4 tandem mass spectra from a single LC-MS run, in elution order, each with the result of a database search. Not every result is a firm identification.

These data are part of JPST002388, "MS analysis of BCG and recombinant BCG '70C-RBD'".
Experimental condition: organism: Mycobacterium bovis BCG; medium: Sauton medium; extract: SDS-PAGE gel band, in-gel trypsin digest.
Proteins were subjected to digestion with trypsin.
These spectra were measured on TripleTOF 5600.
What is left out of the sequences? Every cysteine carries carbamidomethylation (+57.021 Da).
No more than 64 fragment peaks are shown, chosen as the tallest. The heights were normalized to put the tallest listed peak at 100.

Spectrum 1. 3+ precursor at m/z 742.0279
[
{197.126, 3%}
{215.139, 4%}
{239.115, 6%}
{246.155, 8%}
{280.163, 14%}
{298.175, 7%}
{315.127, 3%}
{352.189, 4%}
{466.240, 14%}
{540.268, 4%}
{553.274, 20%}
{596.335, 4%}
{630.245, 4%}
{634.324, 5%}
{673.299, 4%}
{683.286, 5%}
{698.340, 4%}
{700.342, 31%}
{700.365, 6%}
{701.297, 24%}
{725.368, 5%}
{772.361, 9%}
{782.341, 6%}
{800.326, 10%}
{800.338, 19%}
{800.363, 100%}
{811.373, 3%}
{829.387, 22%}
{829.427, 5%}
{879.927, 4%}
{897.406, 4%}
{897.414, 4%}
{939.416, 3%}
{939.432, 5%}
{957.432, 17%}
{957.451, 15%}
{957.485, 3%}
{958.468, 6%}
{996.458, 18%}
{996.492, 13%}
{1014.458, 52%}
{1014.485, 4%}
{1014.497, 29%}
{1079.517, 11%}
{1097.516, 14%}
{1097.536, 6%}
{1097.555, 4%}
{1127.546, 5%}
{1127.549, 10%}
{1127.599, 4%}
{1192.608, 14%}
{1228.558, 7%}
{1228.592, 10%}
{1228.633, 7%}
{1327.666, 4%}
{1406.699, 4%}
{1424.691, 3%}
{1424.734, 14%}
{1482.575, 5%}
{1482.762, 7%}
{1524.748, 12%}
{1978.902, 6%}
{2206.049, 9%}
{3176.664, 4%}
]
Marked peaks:
- int(VP), 197.13
- int(TL), 215.14
- b2, 239.12
- y2, 246.16
- int(PVT-H2O), 280.16
- int(PVT), 298.18
- int(GQE), 315.13
- b3, 352.19
- y4, 466.24
- b10-H2O²⁺, 540.27
- y5, 553.27
- int(PVTLGQ), 596.34
- b5, 630.25
- b12²⁺, 634.32
- a6, 673.30
- b6-H2O, 683.29
- b13²⁺, 698.34
- y6, 700.34
- b6, 701.30
- a7, 772.36
- b7-H2O, 782.34
- b7, 800.36
- y7-H2O, 811.37
- y7, 829.39
- b16²⁺, 879.93
- b8, 897.41
- y8-H2O, 939.43
- y8, 957.45
- y8 iso1, 958.47
- y9-H2O, 996.46
- b9, 996.49
- y9, 1014.46
- b10-H2O, 1079.52
- b10, 1097.54
- y10, 1127.55
- b11-H2O, 1192.61
- y11, 1228.59
- y12, 1327.67
- y13-H2O, 1406.70
- y13, 1424.73
- b14, 1524.75
- b18, 1978.90
Proposed peptide: THLM(+31.99)DAVPVTLGQEFSGYAR [very likely, 90%]
Mods: dioxidation on M4; Chemical formula: C97H150N26O32S; Precursor error: -0.5 ppm; Matched intensity: 75%

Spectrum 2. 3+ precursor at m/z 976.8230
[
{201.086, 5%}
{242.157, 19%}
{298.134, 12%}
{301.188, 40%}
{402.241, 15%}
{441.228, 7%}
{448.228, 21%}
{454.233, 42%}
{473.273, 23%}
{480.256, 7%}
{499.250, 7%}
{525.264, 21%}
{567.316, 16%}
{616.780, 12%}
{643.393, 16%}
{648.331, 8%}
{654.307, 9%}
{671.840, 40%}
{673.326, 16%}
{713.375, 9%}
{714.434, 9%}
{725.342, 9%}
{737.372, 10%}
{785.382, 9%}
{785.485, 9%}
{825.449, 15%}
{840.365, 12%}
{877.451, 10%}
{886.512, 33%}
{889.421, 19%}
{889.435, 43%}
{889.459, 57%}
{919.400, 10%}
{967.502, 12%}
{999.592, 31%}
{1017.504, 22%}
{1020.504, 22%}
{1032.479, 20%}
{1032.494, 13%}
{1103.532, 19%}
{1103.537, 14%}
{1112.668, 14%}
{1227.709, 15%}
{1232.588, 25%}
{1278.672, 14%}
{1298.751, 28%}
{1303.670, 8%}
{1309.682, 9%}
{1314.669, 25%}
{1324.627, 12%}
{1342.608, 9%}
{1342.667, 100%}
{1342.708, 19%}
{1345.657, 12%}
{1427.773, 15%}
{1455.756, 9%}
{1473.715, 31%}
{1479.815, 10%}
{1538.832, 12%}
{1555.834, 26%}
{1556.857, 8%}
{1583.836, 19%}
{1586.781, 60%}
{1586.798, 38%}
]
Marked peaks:
- y3, 301.19
- y4, 448.23
- int(QLPD), 454.23
- y6, 648.33
- y13²⁺, 671.84
- y9-CH4SO, 825.45
- y9, 889.44
- b9, 919.40
- y10, 1017.50
- b10, 1032.48
- b11, 1103.53
- b12, 1232.59
- y13-CH4SO, 1278.67
- y13-H2O, 1324.63
- y13, 1342.67
- b13, 1345.66
- y14, 1455.76
- b14, 1473.72
- y15, 1583.84
- b15, 1586.78
Proposed peptide: WM(+31.99)GSGPLTGLAEIQLPDLQPGSSIM(+15.99)PGK [long shot, 20%] or W(+31.99)MGSGPLTGLAEIQLPDLQPGSSIM(+15.99)PGK [long shot, 20%]
The doubt is over which residue is modified.

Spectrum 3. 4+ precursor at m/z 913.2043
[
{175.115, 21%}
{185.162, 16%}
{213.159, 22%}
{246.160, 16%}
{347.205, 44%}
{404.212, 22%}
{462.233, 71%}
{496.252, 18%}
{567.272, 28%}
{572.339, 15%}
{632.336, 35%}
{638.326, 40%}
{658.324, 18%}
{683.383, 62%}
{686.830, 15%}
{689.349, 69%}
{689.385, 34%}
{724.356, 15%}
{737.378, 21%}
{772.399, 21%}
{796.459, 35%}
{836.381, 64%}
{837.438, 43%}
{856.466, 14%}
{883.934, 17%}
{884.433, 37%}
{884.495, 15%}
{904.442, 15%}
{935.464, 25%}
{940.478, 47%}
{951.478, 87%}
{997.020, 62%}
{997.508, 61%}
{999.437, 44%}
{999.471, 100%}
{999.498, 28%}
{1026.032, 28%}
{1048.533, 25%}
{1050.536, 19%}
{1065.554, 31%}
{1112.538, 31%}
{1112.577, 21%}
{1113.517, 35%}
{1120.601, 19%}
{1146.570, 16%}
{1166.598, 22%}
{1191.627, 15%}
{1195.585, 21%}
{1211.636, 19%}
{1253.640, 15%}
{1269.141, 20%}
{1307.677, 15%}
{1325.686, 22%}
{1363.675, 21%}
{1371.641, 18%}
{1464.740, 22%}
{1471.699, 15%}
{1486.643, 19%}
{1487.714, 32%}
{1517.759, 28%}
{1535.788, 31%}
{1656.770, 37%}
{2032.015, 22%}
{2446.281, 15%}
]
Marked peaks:
- y1, 175.12
- a2, 185.16
- b2, 213.16
- y2, 246.16
- y3, 347.21
- y4, 462.23
- y6, 632.34
- b14-NH3²⁺, 638.33
- y7, 689.35
- b16-NH3²⁺, 724.36
- y8-CH4SO, 772.40
- y8, 836.38
- b19²⁺, 883.93
- b19²⁺ iso1, 884.43
- y9-CH4SO, 935.46
- b20²⁺, 940.48
- b21²⁺, 997.02
- b21²⁺ iso1, 997.51
- y9, 999.47
- y19-H2O²⁺, 1048.53
- y10, 1112.54
- b12, 1120.60
- b13, 1191.63
- y11, 1211.64
- b26²⁺, 1269.14
- b27²⁺, 1325.69
- b15, 1363.68
- y12, 1371.64
- b16, 1464.74
- b29-H2O²⁺, 1471.70
- y13, 1486.64
- b17-H2O, 1517.76
- b17, 1535.79
- y15, 1656.77
- b22-H2O, 2032.02
Proposed peptide: VIAETGAGQHGVATATACALLGLDCVIYM(+15.99)GGIDTAR via the M+1 peak [near certain, 99%]
Mods: oxidation on M29; Chemical formula: C154H254N44O52S3; Matched intensity: 59%

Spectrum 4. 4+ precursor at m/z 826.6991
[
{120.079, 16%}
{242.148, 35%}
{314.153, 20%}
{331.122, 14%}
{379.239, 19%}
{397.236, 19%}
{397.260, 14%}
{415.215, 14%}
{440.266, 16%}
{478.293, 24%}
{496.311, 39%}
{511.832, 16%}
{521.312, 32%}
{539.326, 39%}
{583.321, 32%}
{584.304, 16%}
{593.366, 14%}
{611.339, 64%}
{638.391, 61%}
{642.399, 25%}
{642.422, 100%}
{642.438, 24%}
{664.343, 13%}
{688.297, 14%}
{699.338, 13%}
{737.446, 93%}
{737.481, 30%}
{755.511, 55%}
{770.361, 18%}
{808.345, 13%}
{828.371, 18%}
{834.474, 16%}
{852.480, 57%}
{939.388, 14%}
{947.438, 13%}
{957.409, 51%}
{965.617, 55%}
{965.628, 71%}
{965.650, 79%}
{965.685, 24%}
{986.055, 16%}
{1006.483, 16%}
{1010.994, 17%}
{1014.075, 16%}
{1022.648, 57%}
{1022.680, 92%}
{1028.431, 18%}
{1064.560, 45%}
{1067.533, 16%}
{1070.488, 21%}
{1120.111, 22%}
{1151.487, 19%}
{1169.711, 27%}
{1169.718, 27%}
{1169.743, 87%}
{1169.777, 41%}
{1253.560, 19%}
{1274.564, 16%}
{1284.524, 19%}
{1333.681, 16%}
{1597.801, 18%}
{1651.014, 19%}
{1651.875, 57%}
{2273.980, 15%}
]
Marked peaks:
- immonium F, 120.08
- b2, 242.15
- int(SNE), 331.12
- b4, 440.27
- int(PTVVV), 496.31
- y10²⁺, 511.83
- b5-H2O, 521.31
- b5, 539.33
- int(PTVVVD), 611.34
- b6, 638.39
- y6, 642.42
- int(PLM(+15.99)SNE), 688.30
- b7, 737.45
- y7-H2O, 737.48
- y7, 755.51
- b8-H2O, 834.47
- b8, 852.48
- y9, 965.65
- y19²⁺, 1014.08
- y10, 1022.65
- b10, 1064.56
- y21²⁺, 1120.11
- y11, 1169.72
- b13, 1333.68
- precursor²⁺, 1651.88
Proposed peptide: IQPTVVVDPDPDGPLM(+15.99)SNEIFGPILPVVTVK via the M+1 peak [very likely, 90%]
Mods: oxidation on M16; Chemical formula: C151H244N34O46S; Matched intensity: 50%